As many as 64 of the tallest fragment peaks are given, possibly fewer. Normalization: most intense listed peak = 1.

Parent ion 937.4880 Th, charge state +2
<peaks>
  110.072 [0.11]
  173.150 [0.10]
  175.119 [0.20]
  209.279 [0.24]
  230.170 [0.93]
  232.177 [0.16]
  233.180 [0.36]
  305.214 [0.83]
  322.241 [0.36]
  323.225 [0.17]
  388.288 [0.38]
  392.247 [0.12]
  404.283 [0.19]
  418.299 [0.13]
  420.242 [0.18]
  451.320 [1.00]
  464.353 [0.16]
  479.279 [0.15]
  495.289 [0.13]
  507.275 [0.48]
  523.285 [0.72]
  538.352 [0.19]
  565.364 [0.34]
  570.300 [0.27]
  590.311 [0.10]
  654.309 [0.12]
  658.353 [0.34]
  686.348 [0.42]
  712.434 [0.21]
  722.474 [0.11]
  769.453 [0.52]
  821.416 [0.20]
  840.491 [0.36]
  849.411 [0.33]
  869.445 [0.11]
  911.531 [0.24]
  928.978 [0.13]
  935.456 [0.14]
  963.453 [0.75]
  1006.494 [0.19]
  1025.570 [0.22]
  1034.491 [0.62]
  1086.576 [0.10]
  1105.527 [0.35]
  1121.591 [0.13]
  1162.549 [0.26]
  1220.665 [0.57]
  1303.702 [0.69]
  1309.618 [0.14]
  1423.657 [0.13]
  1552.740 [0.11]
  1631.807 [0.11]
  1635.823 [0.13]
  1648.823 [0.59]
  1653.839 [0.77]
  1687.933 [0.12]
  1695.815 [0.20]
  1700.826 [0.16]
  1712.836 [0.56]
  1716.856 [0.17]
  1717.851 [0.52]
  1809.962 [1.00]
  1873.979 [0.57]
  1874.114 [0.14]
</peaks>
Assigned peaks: 305.214 cleaved tag; 451.320 y1; 495.289 a1; 523.285 b1; 565.364 y2; 658.353 a2; 686.348 b2; 712.434 y3; 769.453 y4; 821.416 a3; 840.491 y5; 849.411 b3; 911.531 y6; 928.978 p-NH3^2; 935.456 a4; 963.453 b4; 1006.494 a5; 1025.570 y7; 1034.491 b5; 1105.527 b6; 1162.549 b7; 1309.618 b8; 1423.657 b9; 1873.979 p
Best candidate: [+304.2071]-W[+31.9898]YYNAAGFNK[+304.2071] (90%)
Chemical formula: C76[13C]14H126N16[15N]4O23 | Precursor mass error: -2.2 ppm | Share of listed intensity explained: 44% | Bonds covered: 9 of 9 | Order not fixed by the main ion series: none

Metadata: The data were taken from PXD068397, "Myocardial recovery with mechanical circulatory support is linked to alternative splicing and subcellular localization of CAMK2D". The analysed material came from Homo sapiens. Proteins were cut into peptides with trypsin. Source instrument: Q Exactive HF-X. Peaks come from MaxQuant's processed lists, in which most multiply charged fragments are given as 1+.